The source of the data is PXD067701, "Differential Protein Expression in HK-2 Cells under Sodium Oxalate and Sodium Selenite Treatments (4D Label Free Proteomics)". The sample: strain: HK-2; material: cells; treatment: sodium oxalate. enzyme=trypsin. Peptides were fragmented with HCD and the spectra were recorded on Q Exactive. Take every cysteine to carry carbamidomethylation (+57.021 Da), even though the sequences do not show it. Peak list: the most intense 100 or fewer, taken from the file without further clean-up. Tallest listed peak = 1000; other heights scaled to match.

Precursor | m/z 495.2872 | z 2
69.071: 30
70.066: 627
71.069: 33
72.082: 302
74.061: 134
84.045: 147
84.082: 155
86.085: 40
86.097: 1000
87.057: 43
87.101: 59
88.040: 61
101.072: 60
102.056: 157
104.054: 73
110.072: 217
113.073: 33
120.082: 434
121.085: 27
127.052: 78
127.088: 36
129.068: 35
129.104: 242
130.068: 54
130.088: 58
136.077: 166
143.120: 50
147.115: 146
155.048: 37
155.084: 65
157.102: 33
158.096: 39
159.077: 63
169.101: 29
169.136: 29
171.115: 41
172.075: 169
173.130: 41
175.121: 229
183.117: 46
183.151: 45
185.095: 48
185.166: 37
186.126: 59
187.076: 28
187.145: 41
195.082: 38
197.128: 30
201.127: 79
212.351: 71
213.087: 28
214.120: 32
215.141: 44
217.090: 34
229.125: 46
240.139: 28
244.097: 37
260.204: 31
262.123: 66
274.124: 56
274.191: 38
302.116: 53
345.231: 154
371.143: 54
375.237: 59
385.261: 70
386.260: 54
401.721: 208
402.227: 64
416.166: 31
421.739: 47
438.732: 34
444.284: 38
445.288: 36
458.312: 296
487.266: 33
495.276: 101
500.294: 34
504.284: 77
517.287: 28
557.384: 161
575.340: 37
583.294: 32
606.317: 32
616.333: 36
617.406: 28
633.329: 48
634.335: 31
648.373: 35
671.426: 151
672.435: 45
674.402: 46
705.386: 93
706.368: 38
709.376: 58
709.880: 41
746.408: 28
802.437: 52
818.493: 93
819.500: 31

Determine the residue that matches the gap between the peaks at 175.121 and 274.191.
The gap is 99.070, which matches valine (V), residue mass 99.068.

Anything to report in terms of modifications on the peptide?
Modifications to report: none.

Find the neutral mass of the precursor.
It is 988.560 Da, since (m/z − 1.00728) × 2 gives that value.

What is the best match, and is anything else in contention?
GNFNVLAVR, probability 99%

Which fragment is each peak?
  86.097 Imm-L/I
  120.082 Imm-F
  72.082 Imm-V
  458.312 y4
  175.121 y1
  172.075 b2
  557.384 y5
  345.231 y3
  671.426 y6
  818.493 y7
  87.101 Imm-L/I M+1
  302.116 b3-17
  672.435 y6 M+1
  87.057 Imm-N
  158.096 y1-17
  274.191 y2
  155.048 b2-17
  819.500 y7 M+1
  416.166 b4-17
  121.085 Imm-F M+1

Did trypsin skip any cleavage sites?
Count: 0.

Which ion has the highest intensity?
For m/z 86.097, the assignment is Imm-L/I: the immonium ion of leucine or isoleucine.